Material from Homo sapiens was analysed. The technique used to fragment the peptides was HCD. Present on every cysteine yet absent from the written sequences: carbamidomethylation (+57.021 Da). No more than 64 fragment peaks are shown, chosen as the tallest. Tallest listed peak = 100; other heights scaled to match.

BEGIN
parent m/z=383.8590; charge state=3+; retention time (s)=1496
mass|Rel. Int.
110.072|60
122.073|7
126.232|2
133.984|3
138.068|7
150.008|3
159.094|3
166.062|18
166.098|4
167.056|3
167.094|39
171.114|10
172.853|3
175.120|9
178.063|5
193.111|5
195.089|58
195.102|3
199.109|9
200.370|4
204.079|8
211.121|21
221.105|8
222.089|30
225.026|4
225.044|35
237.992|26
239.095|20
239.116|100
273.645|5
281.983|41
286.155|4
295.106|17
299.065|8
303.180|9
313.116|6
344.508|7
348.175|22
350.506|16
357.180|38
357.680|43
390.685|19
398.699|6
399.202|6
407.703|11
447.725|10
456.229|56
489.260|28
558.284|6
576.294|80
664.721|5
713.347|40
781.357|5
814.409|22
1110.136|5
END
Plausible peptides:
1. THPTHSWQR - 0.99
Formula: C50H72N18O14; Theoretical neutral mass: 1148.5475 Da; Backbone bonds with an ion: 7 of 8; From protein: Sialidase-2 (NEU2, Q9Y3R4); Position in protein: 296-304; Protein's organism: Homo sapiens; Observed mass: 1148.555 Da
Explained peaks: y(1) at 175.12, y(2) at 303.18, y(3) at 489.26, y(4) at 576.29, y(5) at 713.35, y(5)^2+ at 357.18, y(6) at 814.41, y(6)^2+ at 407.70, y(7)^2+ at 456.23, b(2) at 239.12, y(2)-17 at 286.16, y(4)-18 at 558.28, y(5)-18^2+ at 348.18, y(6)-18^2+ at 398.70, b(2)-18 at 221.11, a(2) at 211.12, int(PT-28) at 171.11, int(PT) at 199.11, imm. H at 110.07, imm. W at 159.09, y(6)-18^2+ isotope at 399.20